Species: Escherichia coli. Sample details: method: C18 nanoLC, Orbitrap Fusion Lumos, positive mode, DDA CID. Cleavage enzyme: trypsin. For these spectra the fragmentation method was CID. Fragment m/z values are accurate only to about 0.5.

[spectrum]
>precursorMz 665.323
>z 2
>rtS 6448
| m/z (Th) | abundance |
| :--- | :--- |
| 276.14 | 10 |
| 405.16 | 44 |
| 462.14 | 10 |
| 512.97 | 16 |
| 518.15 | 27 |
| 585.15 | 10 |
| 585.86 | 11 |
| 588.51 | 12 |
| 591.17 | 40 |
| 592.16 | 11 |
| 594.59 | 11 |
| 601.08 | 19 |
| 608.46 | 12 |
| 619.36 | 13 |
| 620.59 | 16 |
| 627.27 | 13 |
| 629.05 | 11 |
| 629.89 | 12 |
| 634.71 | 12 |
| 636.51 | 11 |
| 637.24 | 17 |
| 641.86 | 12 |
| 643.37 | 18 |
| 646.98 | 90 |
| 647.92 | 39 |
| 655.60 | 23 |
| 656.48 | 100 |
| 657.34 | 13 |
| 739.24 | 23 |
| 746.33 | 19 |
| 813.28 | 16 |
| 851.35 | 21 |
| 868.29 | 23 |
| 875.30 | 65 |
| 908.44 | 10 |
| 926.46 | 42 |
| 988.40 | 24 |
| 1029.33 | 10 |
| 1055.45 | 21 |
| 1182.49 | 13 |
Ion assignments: none
Ranked matches: none found
Measured neutral mass: 1328.631 Da